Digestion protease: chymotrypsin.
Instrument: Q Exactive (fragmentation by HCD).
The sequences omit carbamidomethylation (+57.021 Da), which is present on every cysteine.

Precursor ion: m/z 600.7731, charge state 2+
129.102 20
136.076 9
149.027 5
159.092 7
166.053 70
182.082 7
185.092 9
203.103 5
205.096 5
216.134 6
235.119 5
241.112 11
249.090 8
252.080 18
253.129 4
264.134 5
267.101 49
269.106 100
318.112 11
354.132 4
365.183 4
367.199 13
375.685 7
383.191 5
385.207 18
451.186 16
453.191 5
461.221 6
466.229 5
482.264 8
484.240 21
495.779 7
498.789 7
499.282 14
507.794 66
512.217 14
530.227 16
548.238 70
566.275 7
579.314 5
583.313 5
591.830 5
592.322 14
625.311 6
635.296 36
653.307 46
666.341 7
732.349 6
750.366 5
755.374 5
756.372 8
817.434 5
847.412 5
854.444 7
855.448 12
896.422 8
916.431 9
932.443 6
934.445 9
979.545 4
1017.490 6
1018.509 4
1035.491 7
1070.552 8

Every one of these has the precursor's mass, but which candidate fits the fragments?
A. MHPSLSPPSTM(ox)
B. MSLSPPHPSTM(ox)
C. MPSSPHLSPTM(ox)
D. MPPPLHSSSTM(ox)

Answer: A, MHPSLSPPSTM(ox). How many b and y ions does each candidate match? 15 for A, 9 for B, 7 for C and 6 for D.

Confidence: 99%
Peaks accounted for: y1 = 166.053, y2 = 267.101, y3 = 354.132, y4 = 451.186, y5 = 548.238, y9 = 932.443, b2 = 269.106, b4 = 453.191, b5 = 566.275, b6 = 653.307, b7 = 750.366, b7^2 = 375.685, b8 = 847.412, b9 = 934.445, b10 = 1035.491, y2-64 = 203.103, y2-18 = 249.090, y5-64 = 484.240, y5-18 = 530.227, b6-18 = 635.296, b7-18 = 732.349, b9-18 = 916.431, b10-18 = 1017.490, a2 = 241.112, a6 = 625.311, internal PS = 185.092, internal HP = 235.119, internal PPST = 383.191, internal PSLS = 385.207, internal PSLSPP = 579.314